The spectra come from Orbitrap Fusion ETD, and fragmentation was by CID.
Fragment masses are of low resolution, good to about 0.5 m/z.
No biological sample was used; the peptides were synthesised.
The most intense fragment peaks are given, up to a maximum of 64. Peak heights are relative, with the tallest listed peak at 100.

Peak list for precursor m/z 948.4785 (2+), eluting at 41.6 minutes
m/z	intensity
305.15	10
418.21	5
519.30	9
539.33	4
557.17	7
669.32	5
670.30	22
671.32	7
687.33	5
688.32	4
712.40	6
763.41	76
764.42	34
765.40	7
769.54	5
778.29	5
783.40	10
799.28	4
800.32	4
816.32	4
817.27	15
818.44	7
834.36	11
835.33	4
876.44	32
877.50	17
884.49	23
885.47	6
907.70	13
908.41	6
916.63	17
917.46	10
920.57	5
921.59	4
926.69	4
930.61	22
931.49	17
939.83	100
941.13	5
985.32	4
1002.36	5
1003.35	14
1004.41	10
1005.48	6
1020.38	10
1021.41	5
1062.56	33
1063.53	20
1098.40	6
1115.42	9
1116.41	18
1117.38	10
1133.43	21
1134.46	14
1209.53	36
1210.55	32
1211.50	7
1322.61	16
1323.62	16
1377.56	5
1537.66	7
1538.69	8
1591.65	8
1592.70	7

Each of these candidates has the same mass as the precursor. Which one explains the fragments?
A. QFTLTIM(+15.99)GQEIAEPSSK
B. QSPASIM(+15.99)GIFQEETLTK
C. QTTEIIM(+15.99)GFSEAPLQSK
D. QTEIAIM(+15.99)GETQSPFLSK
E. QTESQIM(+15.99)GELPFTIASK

Answer: E
Matched b and y ions per candidate: 3 for A, 1 for B, 6 for C, 6 for D and 18 for E.

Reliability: firm
Peak identities: 305.15: y3 | 418.21: y4 | 519.30: y5 | 557.17: b5-NH3 | 669.32: b6-H2O | 670.30: b6-NH3 | 671.32: b6-NH3 isotope | 687.33: b6 | 763.41: y7 | 764.42: y7 isotope | 769.54: y14 2+ | 816.32: b7-H2O | 817.27: b7-NH3 | 818.44: b7-NH3 isotope | 834.36: b7 | 835.33: b7 isotope | 876.44: y8 | 877.50: y8 isotope | 884.49: y16 2+ | 939.83: parent-H2O 2+ | 1002.36: b9-H2O | 1003.35: b9-NH3 | 1004.41: b9-NH3 isotope | 1020.38: b9 | 1021.41: b9 isotope | 1062.56: y10 | 1063.53: y10 isotope | 1115.42: b10-H2O | 1116.41: b10-NH3 | 1117.38: b10-NH3 isotope | 1133.43: b10 | 1134.46: b10 isotope | 1209.53: y11 | 1210.55: y11 isotope | 1322.61: y12 | 1323.62: y12 isotope | 1377.56: b12 | 1537.66: y14 | 1538.69: y14 isotope | 1591.65: b14 | 1592.70: b14 isotope